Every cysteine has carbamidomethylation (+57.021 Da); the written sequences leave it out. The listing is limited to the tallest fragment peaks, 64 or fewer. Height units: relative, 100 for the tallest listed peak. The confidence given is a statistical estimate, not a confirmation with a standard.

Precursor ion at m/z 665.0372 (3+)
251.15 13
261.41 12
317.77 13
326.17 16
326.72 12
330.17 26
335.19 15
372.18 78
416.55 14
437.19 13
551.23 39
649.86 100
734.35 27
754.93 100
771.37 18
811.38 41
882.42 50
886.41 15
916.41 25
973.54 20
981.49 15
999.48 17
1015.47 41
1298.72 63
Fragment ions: 326.17 is internal-LPD, 335.19 is y3, 372.18 is b3, 649.86 is y11++, 754.93 is y13++, 973.54 is y8, 1298.72 is y11
Peptide: IEEIPLPDLLQLFHTSK - 90%
Mods: none; Formula: C93H149N21O27; Monoisotopic mass: 1992.0932 Da; Precursor error: -1.7 ppm; Explained intensity: 50%; Bonds covered: 5 of 16; From protein: FHA domain protein (MXAN_2001, Q1DAT7); Observed mass: 1992.090 Da; Residues the ladder does not order: I1-E3, P5-L6, P7-L9, L10-H14, T15-K17
Looks chimeric with: FGAPEEVADVVAFLCSER [z=3] - 551.23 is y4, 811.38 is y6, 981.49 is y8, 1015.47 is b10

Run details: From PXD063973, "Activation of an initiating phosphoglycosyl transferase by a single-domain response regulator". Material from Myxococcus xanthus DK 1622 was analysed. Sample conditions: strain: DK1622 background; material: cells. Proteins were cut into peptides with trypsin. Spectra were recorded on Orbitrap Exploris 480 using HCD fragmentation.